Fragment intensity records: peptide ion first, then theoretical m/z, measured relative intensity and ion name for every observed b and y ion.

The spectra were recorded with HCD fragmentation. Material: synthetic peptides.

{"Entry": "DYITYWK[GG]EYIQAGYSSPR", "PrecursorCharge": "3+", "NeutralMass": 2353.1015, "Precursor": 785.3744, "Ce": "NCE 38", "peaks": [[175.119, 26, "y1+"], [272.172, 23, "y2+"], [279.098, 82, "b2+"], [359.204, 14, "y3+"], [392.182, 17, "b3+"], [446.236, 34, "y4+"], [493.229, 10, "b4+"], [609.299, 19, "y5+"], [666.321, 99, "y6+"], [737.358, 95, "y7+"], [865.416, 100, "y8+"], [978.500, 52, "y9+"], [1141.564, 46, "y10+"], [1270.606, 49, "y11+"], [1512.744, 14, "y12+"]]}

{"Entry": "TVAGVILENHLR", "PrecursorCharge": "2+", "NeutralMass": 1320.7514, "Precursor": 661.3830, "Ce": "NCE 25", "peaks": [[175.119, 10, "y1+"], [201.123, 35, "b2+"], [272.160, 11, "b3+"], [288.203, 8, "y2+"], [329.182, 20, "b4+"], [425.262, 6, "y3+"], [428.250, 22, "b5+"], [447.761, 8, "y7++"], [497.296, 6, "y8++"], [525.806, 23, "y9++"], [539.305, 15, "y4+"], [541.334, 10, "b6+"], [561.325, 100, "y10++"], [574.327, 3, "b11++"], [610.859, 7, "y11++"], [654.419, 3, "b7+"], [668.347, 31, "y5+"], [781.432, 52, "y6+"], [894.516, 83, "y7+"], [993.584, 10, "y8+"], [1034.563, 3, "b10+"], [1050.605, 24, "y9+"], [1121.643, 53, "y10+"], [1147.647, 5, "b11+"]]}

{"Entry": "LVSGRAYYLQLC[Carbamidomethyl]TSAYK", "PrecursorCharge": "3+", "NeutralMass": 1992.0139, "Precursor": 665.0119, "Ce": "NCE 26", "peaks": [[147.113, 4, "y1+"], [213.160, 20, "b2+"], [310.176, 6, "y2+"], [365.165, 2, "y6++"], [381.213, 4, "y3+"], [421.707, 4, "y7++"], [455.743, 5, "b8++"], [468.245, 5, "y4+"], [485.737, 2, "y8++"], [512.285, 4, "b9++"], [542.279, 1, "y9++"], [569.293, 12, "y5+"], [576.314, 6, "b10++"], [632.856, 2, "b11++"], [729.324, 36, "y6+"], [747.415, 9, "b7+"], [842.408, 39, "y7+"], [847.422, 4, "y14++"], [890.938, 100, "y15++"], [910.478, 29, "b8+"], [940.472, 16, "y16++"], [970.466, 20, "y8+"], [1023.562, 17, "b9+"], [1083.550, 4, "y9+"], [1151.621, 11, "b10+"], [1264.705, 1, "b11+"]]}

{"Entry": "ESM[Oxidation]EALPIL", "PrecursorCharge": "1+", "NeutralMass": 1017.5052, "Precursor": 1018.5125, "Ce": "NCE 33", "peaks": [[342.239, 100, "y3+"], [364.117, 53, "b3+"], [455.323, 16, "y4+"], [493.160, 39, "b4+"], [564.197, 83, "b5+"], [677.281, 29, "b6+"]]}

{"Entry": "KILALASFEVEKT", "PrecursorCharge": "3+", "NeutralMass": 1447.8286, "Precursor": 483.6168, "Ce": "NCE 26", "peaks": [[120.066, 28, "y1+"], [189.105, 2, "y3++"], [238.639, 7, "y4++"], [242.186, 2, "b2+"], [248.160, 33, "y2+"], [303.161, 3, "y5++"], [305.718, 6, "b6++"], [349.234, 10, "b7++"], [355.270, 7, "b3+"], [376.695, 35, "y6++"], [377.203, 42, "y3+"], [420.211, 10, "y7++"], [422.768, 1, "b8++"], [426.307, 36, "b4+"], [455.729, 3, "y8++"], [476.271, 77, "y4+"], [487.289, 3, "b9++"], [536.824, 1, "b10++"], [539.392, 82, "b5+"], [605.314, 100, "y5+"], [610.429, 63, "b6+"], [665.392, 3, "b12++"], [697.461, 61, "b7+"], [752.383, 38, "y6+"], [839.415, 37, "y7+"], [844.529, 20, "b8+"], [910.452, 10, "y8+"], [973.572, 16, "b9+"], [1072.640, 4, "b10+"], [1201.683, 6, "b11+"]]}

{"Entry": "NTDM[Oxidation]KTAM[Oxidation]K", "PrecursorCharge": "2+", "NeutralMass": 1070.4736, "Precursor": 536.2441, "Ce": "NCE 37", "peaks": [[147.113, 100, "y1+"], [216.098, 92, "b2+"], [294.148, 53, "y2+"], [297.668, 5, "y5++"], [331.125, 16, "b3+"], [365.185, 46, "y3+"], [371.185, 32, "y6++"], [428.699, 24, "y7++"], [466.233, 80, "y4+"], [478.160, 6, "b4+"], [479.223, 36, "y8++"], [594.328, 41, "y5+"], [606.255, 3, "b5+"], [707.303, 8, "b6+"], [741.363, 23, "y6+"], [778.340, 9, "b7+"], [856.390, 33, "y7+"], [957.438, 4, "y8+"]]}

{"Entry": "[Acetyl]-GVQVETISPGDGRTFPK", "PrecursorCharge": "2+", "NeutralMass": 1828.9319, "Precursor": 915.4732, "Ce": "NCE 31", "peaks": [[147.113, 3, "y1+"], [199.108, 48, "b2+"], [244.166, 20, "y2+"], [327.166, 100, "b3+"], [391.234, 2, "y3+"], [426.235, 75, "b4+"], [487.756, 6, "y9++"], [492.282, 2, "y4+"], [531.272, 6, "y10++"], [555.277, 18, "b5+"], [587.814, 2, "y11++"], [648.383, 1, "y5+"], [656.325, 11, "b6+"], [702.859, 4, "y13++"], [705.404, 39, "y6+"], [752.394, 8, "y14++"], [769.409, 1, "b7+"], [816.423, 4, "y15++"], [820.431, 1, "y7+"], [856.441, 2, "b8+"], [877.453, 6, "y8+"], [974.505, 68, "y9+"], [1061.537, 84, "y10+"], [1174.621, 22, "y11+"], [1275.669, 29, "y12+"], [1404.712, 29, "y13+"], [1439.713, 2, "b14+"], [1503.780, 10, "y14+"], [1586.781, 5, "b15+"]]}

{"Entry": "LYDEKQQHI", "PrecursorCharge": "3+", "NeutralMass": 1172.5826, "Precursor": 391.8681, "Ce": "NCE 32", "peaks": [[132.102, 18, "y1+"], [269.161, 100, "y2+"], [277.155, 5, "b2+"], [327.190, 22, "y5++"], [391.711, 29, "y6++"], [397.219, 16, "y3+"], [449.225, 50, "y7++"], [525.278, 22, "y4+"], [530.757, 28, "y8++"], [653.373, 43, "y5+"], [782.416, 26, "y6+"], [897.442, 36, "y7+"]]}

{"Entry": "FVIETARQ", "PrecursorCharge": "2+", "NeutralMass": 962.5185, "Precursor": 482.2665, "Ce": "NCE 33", "peaks": [[147.076, 2, "y1+"], [247.144, 25, "b2+"], [303.178, 1, "y2+"], [374.215, 4, "y3+"], [475.262, 31, "y4+"], [604.305, 46, "y5+"], [717.389, 100, "y6+"], [816.457, 9, "y7+"], [817.457, 3, "b7+"]]}

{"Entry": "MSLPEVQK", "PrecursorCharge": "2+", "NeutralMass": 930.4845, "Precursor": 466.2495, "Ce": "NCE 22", "peaks": [[147.113, 2, "y1+"], [219.080, 25, "b2+"], [275.171, 2, "y2+"], [300.671, 6, "y5++"], [332.164, 8, "b3+"], [357.213, 18, "y6++"], [374.240, 2, "y3+"], [503.282, 2, "y4+"], [600.335, 100, "y5+"], [713.419, 33, "y6+"], [785.386, 1, "b7+"], [800.451, 50, "y7+"]]}

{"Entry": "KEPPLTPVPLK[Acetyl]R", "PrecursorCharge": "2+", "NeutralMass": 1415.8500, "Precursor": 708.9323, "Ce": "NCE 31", "peaks": [[175.119, 1, "y1+"], [258.145, 3, "b2+"], [355.198, 1, "b3+"], [426.769, 1, "y7++"], [531.837, 4, "y9++"], [555.361, 4, "y4+"], [580.364, 100, "y10++"], [666.382, 1, "b6+"], [751.482, 19, "y6+"], [852.530, 6, "y7+"], [965.614, 3, "y8+"], [1062.667, 8, "y9+"], [1159.720, 7, "y10+"], [1288.762, 1, "y11+"]]}

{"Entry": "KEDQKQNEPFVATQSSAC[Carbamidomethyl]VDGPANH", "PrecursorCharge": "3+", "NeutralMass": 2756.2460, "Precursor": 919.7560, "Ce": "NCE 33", "peaks": [[156.077, 38, "y1+"], [258.145, 5, "b2+"], [270.120, 25, "y2+"], [355.167, 4, "y7++"], [373.172, 16, "b3+"], [435.182, 1, "y8++"], [436.217, 2, "b7++"], [438.210, 32, "y4+"], [495.231, 100, "y5+"], [500.738, 7, "b8++"], [501.230, 12, "b4+"], [549.265, 11, "b9++"], [610.258, 42, "y6+"], [622.799, 23, "b10++"], [629.325, 14, "b5+"], [672.333, 19, "b11++"], [707.852, 10, "b12++"], [709.326, 18, "y7+"], [757.384, 7, "b6+"], [758.376, 9, "b13++"], [822.405, 5, "b14++"], [869.357, 21, "y8+"], [871.427, 8, "b7+"], [909.437, 2, "b16++"], [940.394, 15, "y9+"], [1000.469, 24, "b8+"], [1027.426, 18, "y10+"], [1114.458, 26, "y11+"], [1242.517, 5, "y12+"], [1244.591, 5, "b10+"]]}

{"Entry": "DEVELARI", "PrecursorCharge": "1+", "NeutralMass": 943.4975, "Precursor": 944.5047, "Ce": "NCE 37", "peaks": [[245.077, 100, "b2+"], [288.203, 7, "y2+"], [344.145, 67, "b3+"], [359.240, 25, "y3+"], [472.324, 21, "y4+"], [473.188, 51, "b4+"], [586.272, 6, "b5+"], [601.367, 4, "y5+"], [657.309, 5, "b6+"], [700.435, 19, "y6+"], [813.410, 6, "b7+"], [829.478, 30, "y7+"]]}

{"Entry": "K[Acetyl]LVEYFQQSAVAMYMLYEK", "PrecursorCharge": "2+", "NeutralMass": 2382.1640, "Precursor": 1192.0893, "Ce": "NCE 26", "peaks": [[284.197, 100, "b2+"], [383.265, 87, "b3+"], [439.219, 44, "y3+"], [512.308, 67, "b4+"], [552.303, 19, "y4+"], [675.371, 21, "b5+"], [683.343, 16, "y5+"], [822.440, 17, "b6+"], [846.407, 41, "y6+"], [977.447, 14, "y7+"], [1048.484, 55, "y8+"], [1050.495, 16, "y17++"], [1147.553, 14, "y9+"], [1165.589, 14, "b9+"], [1218.590, 36, "y10+"], [1305.622, 42, "y11+"], [1433.680, 19, "y12+"], [1561.739, 17, "y13+"]]}